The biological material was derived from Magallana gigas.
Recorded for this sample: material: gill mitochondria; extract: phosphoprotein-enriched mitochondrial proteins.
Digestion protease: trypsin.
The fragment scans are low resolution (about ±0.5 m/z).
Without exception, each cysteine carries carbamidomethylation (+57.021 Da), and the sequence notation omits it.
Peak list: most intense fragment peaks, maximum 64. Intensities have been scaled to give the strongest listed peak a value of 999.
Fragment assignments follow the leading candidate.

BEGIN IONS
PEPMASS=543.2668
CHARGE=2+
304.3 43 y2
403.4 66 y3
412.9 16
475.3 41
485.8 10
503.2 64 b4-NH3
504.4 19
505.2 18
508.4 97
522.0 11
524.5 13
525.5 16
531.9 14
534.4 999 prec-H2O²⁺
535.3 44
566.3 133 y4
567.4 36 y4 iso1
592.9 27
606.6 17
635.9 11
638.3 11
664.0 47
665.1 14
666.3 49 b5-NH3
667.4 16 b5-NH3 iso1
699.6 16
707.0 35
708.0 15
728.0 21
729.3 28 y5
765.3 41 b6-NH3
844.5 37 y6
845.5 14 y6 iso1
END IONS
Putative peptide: QLDYYVER - high
PTMs: none
Theoretical neutral mass: 1084.5189 Da
Error: +0.1 ppm
Share of listed intensity explained: 75%
Bond coverage: 5 of 7
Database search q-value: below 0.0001
Stretches of unproven order: Q1-L2, E7-R8